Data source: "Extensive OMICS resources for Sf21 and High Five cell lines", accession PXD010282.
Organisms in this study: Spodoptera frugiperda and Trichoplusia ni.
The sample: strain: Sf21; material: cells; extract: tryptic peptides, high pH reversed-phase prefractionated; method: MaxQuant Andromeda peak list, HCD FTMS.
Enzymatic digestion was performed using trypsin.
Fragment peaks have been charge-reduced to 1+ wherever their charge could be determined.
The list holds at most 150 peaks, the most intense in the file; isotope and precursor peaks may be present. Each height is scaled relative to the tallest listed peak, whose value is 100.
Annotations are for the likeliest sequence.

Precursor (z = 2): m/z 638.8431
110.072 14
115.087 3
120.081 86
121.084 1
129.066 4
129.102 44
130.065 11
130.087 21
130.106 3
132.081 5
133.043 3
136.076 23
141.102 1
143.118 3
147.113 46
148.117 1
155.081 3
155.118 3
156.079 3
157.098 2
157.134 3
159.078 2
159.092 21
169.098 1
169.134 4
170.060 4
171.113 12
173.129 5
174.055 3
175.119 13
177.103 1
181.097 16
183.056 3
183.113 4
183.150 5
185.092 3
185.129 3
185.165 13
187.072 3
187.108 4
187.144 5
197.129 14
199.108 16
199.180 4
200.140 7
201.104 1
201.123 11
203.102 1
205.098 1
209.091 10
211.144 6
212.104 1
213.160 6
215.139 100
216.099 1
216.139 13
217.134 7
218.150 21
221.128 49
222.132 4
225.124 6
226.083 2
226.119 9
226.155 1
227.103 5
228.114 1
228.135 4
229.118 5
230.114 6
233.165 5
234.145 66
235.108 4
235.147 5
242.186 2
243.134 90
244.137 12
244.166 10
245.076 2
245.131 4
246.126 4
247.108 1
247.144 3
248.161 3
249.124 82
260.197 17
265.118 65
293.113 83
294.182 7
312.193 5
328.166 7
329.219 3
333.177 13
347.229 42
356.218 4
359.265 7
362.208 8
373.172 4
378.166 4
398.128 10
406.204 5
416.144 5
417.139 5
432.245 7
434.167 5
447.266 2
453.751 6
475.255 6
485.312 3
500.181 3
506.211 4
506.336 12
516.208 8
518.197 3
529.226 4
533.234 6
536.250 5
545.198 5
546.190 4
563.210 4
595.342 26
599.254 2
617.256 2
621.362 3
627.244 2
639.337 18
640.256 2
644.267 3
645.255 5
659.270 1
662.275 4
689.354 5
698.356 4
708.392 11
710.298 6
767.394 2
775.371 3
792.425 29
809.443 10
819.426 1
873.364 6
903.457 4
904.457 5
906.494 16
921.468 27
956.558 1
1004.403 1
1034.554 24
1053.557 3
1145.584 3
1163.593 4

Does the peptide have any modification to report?
No, there is none to report.

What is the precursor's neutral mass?
Neutral mass = 2 × (m/z − 1.00728) = 1275.672 Da.

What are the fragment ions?
F immonium at 120.081, F immonium 13C at 121.084, y1-H2O at 129.102, y1-NH3 at 130.087, y1-H2O 13C at 130.106, y1 at 147.113, y1 13C at 148.117, a2 at 215.139, b2-H2O at 225.124, y2-H2O at 242.186, b2 at 243.134, b2 13C at 244.137, y2 at 260.197, b3 at 356.218, y3 at 359.265, int(EGND) at 416.144, int(GNDF) at 434.167, int(DFVI) at 475.255, y4 at 506.336, y5 at 621.362, y7 at 792.425, y8-H2O at 903.457, y8 at 921.468, y9 at 1034.554, y10-H2O at 1145.584, y10 at 1163.593

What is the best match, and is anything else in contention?
1. IEIEGNDFVIK [0.99]

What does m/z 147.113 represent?
m/z 147.113 is due to y1, that is, the last residue (K), charge 1+.

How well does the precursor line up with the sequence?
The calculated m/z comes out at 638.8428, for an error of +0.5 ppm.